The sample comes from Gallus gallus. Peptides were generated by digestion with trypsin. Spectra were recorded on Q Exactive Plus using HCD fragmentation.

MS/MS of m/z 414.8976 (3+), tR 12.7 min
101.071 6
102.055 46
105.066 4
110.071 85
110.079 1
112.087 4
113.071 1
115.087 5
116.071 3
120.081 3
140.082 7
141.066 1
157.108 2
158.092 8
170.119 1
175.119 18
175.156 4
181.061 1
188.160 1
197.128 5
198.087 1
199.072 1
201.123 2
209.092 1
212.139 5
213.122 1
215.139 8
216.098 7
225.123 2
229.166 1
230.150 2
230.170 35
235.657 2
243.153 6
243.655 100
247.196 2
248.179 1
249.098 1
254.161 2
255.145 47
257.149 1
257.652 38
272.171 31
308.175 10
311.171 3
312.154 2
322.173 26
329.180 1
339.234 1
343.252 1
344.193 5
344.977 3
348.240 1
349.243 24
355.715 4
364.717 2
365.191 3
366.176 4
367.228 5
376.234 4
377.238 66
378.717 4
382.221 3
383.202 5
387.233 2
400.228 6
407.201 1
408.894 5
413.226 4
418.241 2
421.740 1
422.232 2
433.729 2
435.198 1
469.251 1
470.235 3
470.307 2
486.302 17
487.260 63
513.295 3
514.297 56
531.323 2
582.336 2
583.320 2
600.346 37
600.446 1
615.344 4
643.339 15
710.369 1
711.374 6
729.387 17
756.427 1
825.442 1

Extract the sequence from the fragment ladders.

A precursor at m/z 414.8976 with charge 3+ means a neutral mass of 1241.671 Da.

y ladder from the C-terminus, baseline water + proton = 19.018:
y1 175.119: +156.101 = R
y2 272.171: +97.052 = P
y3 400.228: +128.057 = Q
y4 487.260: +87.032 = S
y5 600.346: +113.086 = L/I
y6 729.387: +129.041 = E
Last y -> MH+ (whole peptide): 513.29 = a gap that could be F + H, after taking off the terminal +229.16

b series from the N-terminal end, starting value H+ (1.007):
b1 377.238: +376.231 = F with the terminal +229.16
b2 514.297: +137.059 = H
b3 643.339: +129.042 = E
b4 756.427: +113.088 = L/I

[TMT6plex]-FHELSQPR, calculated mass 1241.672 Da, is the peptide that was matched. Telling L from I takes more than these masses.

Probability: 99%
Fragment annotation:
101.071,Q immonium
102.055,E immonium
110.071,H immonium
112.087,R-NH3 immonium
120.081,F immonium
157.108,y1-H2O
158.092,y1-NH3
175.119,y1
198.087,int. SQ-H2O
201.123,int. LS
216.098,int. SQ
230.170,intact tag
254.161,y2-H2O
255.145,y2-NH3
257.652,b2++
272.171,y2
311.171,int. LSQ-H2O
322.173,b3++
329.180,int. LSQ
349.243,a1
377.238,b1
378.717,b4++
382.221,y3-H2O
383.202,y3-NH3
400.228,y3
408.894,precursor-H2O+++
413.226,b5-H2O++
422.232,b5++
433.729,y7++
469.251,y4-H2O
470.235,y4-NH3
486.302,a2
487.260,y4
514.297,b2
582.336,y5-H2O
583.320,y5-NH3
600.346,y5
615.344,a3
643.339,b3
711.374,y6-H2O
729.387,y6
756.427,b4
825.442,b5-H2O